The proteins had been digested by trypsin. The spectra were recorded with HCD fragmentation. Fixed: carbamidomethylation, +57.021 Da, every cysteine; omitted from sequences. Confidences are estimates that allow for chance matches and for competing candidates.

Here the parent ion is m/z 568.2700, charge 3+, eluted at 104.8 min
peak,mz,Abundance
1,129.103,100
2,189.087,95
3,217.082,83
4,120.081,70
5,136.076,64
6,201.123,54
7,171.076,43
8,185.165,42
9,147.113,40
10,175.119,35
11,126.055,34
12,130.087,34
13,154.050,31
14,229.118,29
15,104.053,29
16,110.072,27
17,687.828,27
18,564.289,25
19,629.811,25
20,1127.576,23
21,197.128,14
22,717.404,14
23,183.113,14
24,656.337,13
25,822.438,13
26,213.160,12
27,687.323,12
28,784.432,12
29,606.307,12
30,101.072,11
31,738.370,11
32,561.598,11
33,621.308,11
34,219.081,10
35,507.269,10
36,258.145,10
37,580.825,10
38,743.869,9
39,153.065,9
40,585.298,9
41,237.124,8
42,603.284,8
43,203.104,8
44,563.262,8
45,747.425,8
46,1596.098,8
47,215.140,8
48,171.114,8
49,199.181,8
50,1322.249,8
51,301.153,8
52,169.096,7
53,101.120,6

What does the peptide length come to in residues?
14 residues in total.

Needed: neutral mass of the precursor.
1701.788 Da, obtained as 3 × (m/z − 1.00728).

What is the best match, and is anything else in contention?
{"SEIDMN(+0.98)DIKAFYQK": 0.99}

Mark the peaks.
101.072,Q immonium
104.053,M immonium
120.081,F immonium
129.103,y1-H2O
130.087,y1-NH3
136.076,Y immonium
147.113,y1
189.087,a2
201.123,internal ID-CO
217.082,b2
229.118,internal ID
258.145,y2-NH3
564.289,y9^2+
585.298,y4
629.811,y10^2+
656.337,y5
687.323,y11^2+
743.869,y12^2+
784.432,y6
1127.576,y9

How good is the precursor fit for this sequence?
With a calculated m/z of 568.2713, the error comes to -2.2 ppm.

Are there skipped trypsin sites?
The number of missed sites is 1: after K9.